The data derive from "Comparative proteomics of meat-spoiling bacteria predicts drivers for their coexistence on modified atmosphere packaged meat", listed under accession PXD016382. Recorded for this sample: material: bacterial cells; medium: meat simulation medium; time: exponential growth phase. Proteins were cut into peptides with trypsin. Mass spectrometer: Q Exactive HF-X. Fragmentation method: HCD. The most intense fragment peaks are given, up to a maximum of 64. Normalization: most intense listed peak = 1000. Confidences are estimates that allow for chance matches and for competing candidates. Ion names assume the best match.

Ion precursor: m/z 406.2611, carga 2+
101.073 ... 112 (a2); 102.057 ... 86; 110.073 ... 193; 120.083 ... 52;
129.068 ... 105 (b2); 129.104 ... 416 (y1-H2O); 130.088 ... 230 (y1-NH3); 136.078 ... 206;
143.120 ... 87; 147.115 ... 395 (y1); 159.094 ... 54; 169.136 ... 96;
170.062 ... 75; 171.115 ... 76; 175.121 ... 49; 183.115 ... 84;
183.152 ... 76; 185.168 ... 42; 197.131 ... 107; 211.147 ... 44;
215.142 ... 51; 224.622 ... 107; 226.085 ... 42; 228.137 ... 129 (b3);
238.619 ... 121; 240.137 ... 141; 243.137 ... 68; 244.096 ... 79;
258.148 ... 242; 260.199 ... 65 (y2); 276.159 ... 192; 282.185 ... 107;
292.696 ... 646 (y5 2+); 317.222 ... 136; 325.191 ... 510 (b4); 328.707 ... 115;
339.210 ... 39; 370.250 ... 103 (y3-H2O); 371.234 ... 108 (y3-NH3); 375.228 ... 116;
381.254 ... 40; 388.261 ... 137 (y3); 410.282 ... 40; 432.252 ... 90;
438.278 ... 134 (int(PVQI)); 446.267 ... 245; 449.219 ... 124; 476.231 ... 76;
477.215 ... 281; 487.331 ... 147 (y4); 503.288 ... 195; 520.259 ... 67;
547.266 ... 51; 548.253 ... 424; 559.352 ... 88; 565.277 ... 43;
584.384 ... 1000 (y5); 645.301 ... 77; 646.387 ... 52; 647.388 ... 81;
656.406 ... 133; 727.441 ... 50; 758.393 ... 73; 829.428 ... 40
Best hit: AGVPVQIK, 98%
Formula: C37H66N10O10
Error: +13.9 ppm
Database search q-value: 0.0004
Stretches of unproven order: A1-G2